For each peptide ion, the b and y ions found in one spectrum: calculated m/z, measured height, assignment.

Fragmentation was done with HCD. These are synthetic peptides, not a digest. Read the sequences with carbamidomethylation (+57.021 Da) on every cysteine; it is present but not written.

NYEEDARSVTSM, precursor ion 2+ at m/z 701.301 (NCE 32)
150.0583 30 y1
237.0903 39 y2
278.1135 35 b2
338.1380 11 y3
407.1561 24 b3
680.3396 9 y6
751.3767 43 y7
866.4036 35 y8
878.3639 5 b7
965.3959 9 b8
995.4462 59 y9
1064.4644 21 b9
1124.4888 100 y10
1165.5120 20 b10
1252.5441 5 b11

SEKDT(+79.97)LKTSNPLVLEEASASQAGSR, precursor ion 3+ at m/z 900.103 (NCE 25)
175.1190 7 y1
262.1510 5 y2
319.1725 14 y3
390.2096 15 y4
460.2038 6 b4
518.2681 19 y5
603.2914 7 y12++
605.3002 65 y6
676.3373 55 y7
697.8318 34 b12++
747.3660 92 b13++
754.3019 14 b6
757.8941 7 y15++
763.3693 90 y8
803.9080 49 b14++
834.4064 73 y9
868.4293 100 b15++
932.9506 56 b16++
963.4490 66 y10
968.4692 54 b17++
973.0029 10 y19++
1011.9852 35 b18++
1047.5038 28 b19++
1091.0198 16 b20++
1092.4916 56 y11
1155.0491 8 b21++
1184.5195 11 b10
1190.5676 10 b22++
1205.5757 74 y12
1304.6440 23 y13
1493.7247 7 b13

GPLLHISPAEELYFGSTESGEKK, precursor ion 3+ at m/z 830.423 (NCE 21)
268.1656 22 b3
381.2496 22 b4
518.3085 44 b5
535.2617 22 y10++
572.8035 33 b11++
616.7933 22 y11++
629.3455 56 b12++
631.3926 44 b6
673.3353 11 y12++
710.8772 33 b13++
784.4114 22 b14++
886.4229 11 y16++
922.4476 56 y9
929.9389 67 y17++
986.4810 56 y18++
1055.0104 100 y19++
1069.5160 44 y10
1144.5997 22 b11
1232.5793 22 y11
1257.6837 11 b12

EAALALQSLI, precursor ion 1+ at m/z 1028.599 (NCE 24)
272.1241 5 b3
332.2180 2 y3
385.2082 12 b4
456.2453 58 b5
460.2766 31 y4
569.3293 86 b6
573.3607 32 y5
644.3978 10 y6
697.3879 89 b7
757.4818 10 y7
784.4199 100 b8
828.5189 7 y8
897.5040 92 b9

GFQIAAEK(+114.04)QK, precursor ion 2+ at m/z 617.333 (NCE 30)
147.1128 5 y1
205.0972 24 b2
275.1714 5 y2
333.1557 66 b3
394.7167 3 y6++
446.2398 11 b4
451.2587 1 y7++
515.2880 6 y8++
517.3093 17 y3
588.3140 3 b6
588.8222 2 y9++
646.3519 21 y4
717.3890 52 y5
788.4261 100 y6
901.5101 51 y7
1029.5687 7 y8

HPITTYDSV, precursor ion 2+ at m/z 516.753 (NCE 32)
118.0863 74 y1
205.1183 100 y2
235.1190 73 b2
348.2030 23 b3
449.2507 16 b4
550.2984 54 b5
713.3617 24 b6
828.3887 61 b7
915.4207 20 b8

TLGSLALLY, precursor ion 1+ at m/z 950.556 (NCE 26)
215.1390 3 b2
272.1605 5 b3
295.1652 6 y2
359.1925 6 b4
408.2493 3 y3
472.2766 11 b5
479.2864 6 y4
543.3137 58 b6
592.3705 3 y5
656.3978 100 b7
736.4240 3 y7
769.4818 56 b8

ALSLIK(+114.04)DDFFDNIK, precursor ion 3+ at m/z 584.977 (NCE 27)
147.1128 6 y1
185.1284 27 b2
260.1969 3 y2
272.1605 8 b3
318.6712 2 y5++
374.2398 5 y3
385.2445 4 b4
392.2054 2 y6++
489.2667 12 y4
628.3013 41 y9++
636.3351 25 y5
684.8433 72 y10++
741.3854 17 y11++
783.4036 13 y6
784.9014 100 y12++
841.4434 5 y13++
898.4305 11 y7
970.5204 2 b8
1013.4575 29 y8
1255.5953 19 y9
1368.6794 4 y10

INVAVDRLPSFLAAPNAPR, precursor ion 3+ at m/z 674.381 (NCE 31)
175.1190 2 y1
228.1343 75 b2
272.1717 4 y2
277.6559 21 y5++
313.1745 4 y6++
327.2027 19 b3
343.2088 3 y3
398.2398 5 b4
457.2518 6 y4
533.3062 2 b10++
554.3045 84 y5
570.8116 2 y11++
606.8404 7 b11++
625.3416 37 y6
627.3537 2 y12++
663.3824 3 b12++
696.3787 66 y7
698.9010 2 b13++
705.4042 15 y13++
762.9177 20 y14++
768.4363 7 b7
809.4628 14 y8
812.4519 41 y15++
839.9674 2 b16++
847.9705 100 y16++
881.5203 9 b8
897.5047 71 y17++
954.5261 28 y18++
956.5312 4 y9
1043.5632 4 y10
1065.6051 7 b10
1140.6160 9 y11
1212.6736 15 b11
1253.7001 2 y12
1325.7576 3 b12
1396.7947 2 b13
1467.8318 2 b14

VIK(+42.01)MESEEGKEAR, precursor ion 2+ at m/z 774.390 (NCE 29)
213.1598 9 b2
246.1561 12 y2
375.1987 5 y3
383.2653 44 b3
560.3151 12 y5
668.3141 100 y11++
689.3577 5 y6
724.8561 32 y12++
818.4003 10 y7
905.4323 33 y8
1034.4749 43 y9
1165.5154 72 y10
1335.6208 40 y11

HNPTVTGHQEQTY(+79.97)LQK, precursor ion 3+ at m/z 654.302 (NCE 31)
147.1128 13 y1
252.1091 100 b2
275.1714 8 y2
388.2554 7 y3
422.7067 5 b8++
486.7359 8 b9++
549.2780 4 b5
551.2573 6 b10++
615.2865 5 b11++
627.7794 6 y9++
631.2851 5 y4
656.2901 3 y10++
665.8104 5 b12++
706.8139 10 y11++
707.3471 10 b7
732.3328 7 y5
756.3481 7 y12++
787.3252 10 b13++
806.8719 9 y13++
843.8672 4 b14++
844.4060 9 b8
855.3984 79 y14++
860.3914 3 y6
907.8965 1 b15++
912.4198 17 y15++
972.4646 1 b9
989.4340 7 y7
1117.4926 1 y8
1254.5514 4 y9
1311.5729 5 y10
1412.6206 4 y11

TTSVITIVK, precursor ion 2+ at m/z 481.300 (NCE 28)
147.1128 6 y1
203.1026 32 b2
246.1812 7 y2
290.1347 1 b3
359.2653 4 y3
430.7762 2 y8++
460.3130 14 y4
573.3970 29 y5
672.4655 19 y6
759.4974 100 y7
860.5452 9 y8